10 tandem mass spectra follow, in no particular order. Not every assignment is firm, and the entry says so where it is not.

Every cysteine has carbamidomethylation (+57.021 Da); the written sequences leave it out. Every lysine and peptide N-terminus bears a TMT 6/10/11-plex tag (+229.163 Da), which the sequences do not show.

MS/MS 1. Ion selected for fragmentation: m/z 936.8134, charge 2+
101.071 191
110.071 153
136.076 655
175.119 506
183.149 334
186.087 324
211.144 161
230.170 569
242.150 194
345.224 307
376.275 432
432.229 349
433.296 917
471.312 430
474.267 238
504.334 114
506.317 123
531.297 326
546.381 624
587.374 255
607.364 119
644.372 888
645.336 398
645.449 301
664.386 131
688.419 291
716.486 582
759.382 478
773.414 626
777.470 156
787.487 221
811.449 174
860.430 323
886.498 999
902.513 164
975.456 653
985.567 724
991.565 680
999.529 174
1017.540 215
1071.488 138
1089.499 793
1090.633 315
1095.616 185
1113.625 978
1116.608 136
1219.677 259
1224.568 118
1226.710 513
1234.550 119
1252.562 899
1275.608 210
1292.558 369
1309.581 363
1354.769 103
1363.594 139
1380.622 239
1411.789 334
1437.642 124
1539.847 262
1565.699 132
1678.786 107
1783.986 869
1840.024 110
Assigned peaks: none made
Top hit: no reliable match

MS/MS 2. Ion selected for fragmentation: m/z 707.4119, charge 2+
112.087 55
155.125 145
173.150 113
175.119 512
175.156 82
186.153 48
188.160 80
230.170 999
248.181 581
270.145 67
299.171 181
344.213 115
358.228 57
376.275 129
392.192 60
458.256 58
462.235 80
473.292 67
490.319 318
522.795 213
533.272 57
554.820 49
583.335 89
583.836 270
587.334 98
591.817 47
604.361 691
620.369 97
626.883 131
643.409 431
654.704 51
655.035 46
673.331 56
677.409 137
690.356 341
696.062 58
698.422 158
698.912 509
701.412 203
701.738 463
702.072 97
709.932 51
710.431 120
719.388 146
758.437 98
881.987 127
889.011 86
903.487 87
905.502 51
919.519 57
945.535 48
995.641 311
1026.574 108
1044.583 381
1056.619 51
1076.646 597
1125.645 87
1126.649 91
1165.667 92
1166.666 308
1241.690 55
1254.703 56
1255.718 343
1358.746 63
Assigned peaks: none made
Top hit: unknown

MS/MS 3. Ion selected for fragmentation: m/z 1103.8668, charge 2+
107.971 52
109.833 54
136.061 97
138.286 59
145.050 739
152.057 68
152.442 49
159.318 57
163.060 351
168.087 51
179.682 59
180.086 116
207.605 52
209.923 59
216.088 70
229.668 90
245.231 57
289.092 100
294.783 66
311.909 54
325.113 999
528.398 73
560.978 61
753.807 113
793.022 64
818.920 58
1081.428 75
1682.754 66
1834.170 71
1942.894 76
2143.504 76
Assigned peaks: none made
Top hit: unknown

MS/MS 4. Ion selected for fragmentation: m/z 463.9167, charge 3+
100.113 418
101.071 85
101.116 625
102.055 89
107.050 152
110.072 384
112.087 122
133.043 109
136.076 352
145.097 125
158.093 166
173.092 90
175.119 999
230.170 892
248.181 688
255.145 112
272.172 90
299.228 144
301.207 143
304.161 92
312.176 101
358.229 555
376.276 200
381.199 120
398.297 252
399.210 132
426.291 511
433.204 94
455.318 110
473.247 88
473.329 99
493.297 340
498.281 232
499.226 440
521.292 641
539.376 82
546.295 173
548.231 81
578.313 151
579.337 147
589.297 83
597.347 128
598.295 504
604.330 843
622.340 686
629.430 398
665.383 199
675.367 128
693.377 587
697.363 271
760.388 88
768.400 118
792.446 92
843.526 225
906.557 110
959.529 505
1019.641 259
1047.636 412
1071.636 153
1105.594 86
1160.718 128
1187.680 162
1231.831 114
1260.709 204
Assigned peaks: none made
Top hit: no peptide assigned

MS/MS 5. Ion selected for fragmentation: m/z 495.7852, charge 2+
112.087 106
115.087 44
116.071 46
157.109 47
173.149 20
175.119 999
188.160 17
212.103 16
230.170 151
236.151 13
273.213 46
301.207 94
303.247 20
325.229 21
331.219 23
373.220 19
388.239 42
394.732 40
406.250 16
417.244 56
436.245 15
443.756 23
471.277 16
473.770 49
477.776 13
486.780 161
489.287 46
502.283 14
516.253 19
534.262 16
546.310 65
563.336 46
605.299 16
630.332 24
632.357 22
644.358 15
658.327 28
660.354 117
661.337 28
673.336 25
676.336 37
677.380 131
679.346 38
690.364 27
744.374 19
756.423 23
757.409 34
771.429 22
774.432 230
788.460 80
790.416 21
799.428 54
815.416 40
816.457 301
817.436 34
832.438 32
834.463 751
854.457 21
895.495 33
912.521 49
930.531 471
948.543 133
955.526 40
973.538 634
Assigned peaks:
* 175.12 = y1 +R
* 331.22 = y2 +R
* 502.28 = y4 +GN
* 690.36 = y6 +ST
* 301.21 = b1 +A
* 388.24 = b2 +S
* 489.29 = b3 +T
* 546.31 = b4 +G
* 660.35 = b5 +N
* 816.46 = b6 +R
* 157.11 = y1-H2O
* 673.34 = y6-NH3
* 471.28 = b3-H2O
* 799.43 = b6-NH3
* 273.21 = a1
* 632.36 = a5
* 788.46 = a6
* 486.78 = precursor-H2O 2+
* 112.09 = imm. R-NH3
* 230.17 = tag ion
Top hit: ASTGNRR
Probability: 0.85
Close rivals: something else 0.15

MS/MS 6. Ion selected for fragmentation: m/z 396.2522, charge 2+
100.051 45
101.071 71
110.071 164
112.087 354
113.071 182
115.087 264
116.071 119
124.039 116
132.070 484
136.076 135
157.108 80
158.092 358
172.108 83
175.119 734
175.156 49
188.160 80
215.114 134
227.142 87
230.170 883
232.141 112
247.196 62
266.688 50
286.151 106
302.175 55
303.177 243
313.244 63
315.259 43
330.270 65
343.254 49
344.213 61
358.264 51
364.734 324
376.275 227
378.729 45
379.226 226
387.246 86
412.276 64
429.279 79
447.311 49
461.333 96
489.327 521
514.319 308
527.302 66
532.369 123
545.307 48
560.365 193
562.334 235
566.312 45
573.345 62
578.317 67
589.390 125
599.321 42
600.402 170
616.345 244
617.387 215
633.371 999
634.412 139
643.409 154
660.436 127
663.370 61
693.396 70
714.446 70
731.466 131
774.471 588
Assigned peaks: none made
Top hit: unidentified

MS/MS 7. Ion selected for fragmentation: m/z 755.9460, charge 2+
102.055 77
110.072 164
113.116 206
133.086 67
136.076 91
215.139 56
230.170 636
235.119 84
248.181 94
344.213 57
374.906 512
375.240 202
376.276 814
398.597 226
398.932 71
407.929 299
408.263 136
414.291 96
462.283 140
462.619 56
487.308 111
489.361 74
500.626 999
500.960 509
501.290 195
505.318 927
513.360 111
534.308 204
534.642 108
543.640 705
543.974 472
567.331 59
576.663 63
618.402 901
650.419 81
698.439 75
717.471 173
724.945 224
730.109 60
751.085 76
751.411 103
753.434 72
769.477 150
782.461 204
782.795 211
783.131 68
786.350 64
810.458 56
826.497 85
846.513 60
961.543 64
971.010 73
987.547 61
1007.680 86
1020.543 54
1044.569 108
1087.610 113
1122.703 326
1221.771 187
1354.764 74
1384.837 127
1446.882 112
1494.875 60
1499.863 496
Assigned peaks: none made
Top hit: unknown

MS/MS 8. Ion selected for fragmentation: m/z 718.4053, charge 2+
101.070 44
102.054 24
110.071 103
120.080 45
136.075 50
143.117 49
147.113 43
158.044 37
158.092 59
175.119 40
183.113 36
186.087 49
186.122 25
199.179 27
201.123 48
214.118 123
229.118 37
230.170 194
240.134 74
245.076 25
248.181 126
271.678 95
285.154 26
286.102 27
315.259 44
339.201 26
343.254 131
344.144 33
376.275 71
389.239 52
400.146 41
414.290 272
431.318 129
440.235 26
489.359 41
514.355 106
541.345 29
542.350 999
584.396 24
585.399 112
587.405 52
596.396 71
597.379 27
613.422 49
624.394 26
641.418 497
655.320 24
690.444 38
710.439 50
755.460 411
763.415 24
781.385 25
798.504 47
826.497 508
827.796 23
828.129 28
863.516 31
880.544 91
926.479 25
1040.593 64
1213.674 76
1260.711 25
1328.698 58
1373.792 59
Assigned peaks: none made
Top hit: none found

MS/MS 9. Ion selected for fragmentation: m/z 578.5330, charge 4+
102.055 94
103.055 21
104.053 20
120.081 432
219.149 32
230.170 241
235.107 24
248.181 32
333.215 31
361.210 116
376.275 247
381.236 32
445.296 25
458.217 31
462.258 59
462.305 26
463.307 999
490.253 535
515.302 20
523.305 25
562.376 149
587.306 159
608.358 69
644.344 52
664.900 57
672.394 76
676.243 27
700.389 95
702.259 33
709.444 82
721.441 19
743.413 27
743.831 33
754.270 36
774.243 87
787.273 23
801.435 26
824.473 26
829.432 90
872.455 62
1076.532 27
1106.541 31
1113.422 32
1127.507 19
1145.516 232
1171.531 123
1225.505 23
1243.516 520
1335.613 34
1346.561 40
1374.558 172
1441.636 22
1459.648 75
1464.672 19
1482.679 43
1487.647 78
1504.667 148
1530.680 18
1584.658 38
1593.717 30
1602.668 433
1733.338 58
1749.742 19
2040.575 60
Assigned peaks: none made
Top hit: unknown

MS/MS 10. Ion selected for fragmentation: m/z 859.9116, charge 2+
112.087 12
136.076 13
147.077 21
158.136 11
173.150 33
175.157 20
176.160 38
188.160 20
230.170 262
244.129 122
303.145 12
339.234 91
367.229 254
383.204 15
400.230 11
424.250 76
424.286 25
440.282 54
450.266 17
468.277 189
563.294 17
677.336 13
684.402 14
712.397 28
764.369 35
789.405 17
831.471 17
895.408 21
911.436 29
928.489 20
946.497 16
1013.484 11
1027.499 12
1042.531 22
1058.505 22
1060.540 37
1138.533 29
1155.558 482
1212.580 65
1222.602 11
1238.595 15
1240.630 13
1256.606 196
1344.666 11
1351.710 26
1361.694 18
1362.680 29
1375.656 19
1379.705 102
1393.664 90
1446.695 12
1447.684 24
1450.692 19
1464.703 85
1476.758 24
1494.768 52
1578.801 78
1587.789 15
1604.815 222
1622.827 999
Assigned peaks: none made
Top hit: no reliable match

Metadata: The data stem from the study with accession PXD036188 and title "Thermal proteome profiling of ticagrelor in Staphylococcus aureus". The sample was prepared from Staphylococcus aureus. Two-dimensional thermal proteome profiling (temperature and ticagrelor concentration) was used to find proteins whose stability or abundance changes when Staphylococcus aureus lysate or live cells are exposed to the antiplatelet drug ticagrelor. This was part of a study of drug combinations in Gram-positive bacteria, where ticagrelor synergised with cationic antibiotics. Cleaved with trypsin. Which instrument? Q Exactive.